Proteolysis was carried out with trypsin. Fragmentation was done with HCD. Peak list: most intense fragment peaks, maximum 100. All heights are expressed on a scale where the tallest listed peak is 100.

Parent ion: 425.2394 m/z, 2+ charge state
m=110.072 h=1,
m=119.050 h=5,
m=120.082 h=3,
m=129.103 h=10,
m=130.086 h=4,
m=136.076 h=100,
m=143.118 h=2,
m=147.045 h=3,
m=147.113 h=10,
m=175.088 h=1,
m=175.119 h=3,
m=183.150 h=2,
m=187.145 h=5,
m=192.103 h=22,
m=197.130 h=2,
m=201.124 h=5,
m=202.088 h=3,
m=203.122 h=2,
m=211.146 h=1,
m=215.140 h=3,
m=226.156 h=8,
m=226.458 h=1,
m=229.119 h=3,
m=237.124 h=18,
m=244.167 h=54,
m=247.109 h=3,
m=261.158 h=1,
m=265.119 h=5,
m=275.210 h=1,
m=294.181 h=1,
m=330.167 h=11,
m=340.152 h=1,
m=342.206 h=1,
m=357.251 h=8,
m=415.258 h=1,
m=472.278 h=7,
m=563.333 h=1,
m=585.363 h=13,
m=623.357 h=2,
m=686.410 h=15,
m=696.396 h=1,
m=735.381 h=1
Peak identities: 129.103 [y1-H2O]; 130.086 [y1-NH3]; 136.076 [imm Y]; 147.113 [y1]; 183.150 [int(LP-CO)]; 187.145 [int(TI-CO)]; 197.130 [int(TI-H2O)]; 201.124 [int(ID-CO)]; 211.146 [int(LP)]; 215.140 [int(TI)]; 226.156 [y2-H2O]; 229.119 [int(ID)]; 237.124 [a2]; 244.167 [y2]; 247.109 [b2-H2O]; 265.119 [b2]; 330.167 [int(TID)]; 342.206 [int(IDL)]; 357.251 [y3]; 472.278 [y4]; 585.363 [y5]; 686.410 [y6]
Proposed peptides:
1. YTIDLPK	confident, 99%
PTMs: none
Measured neutral mass: 848.464 Da
Stretches of unproven order: none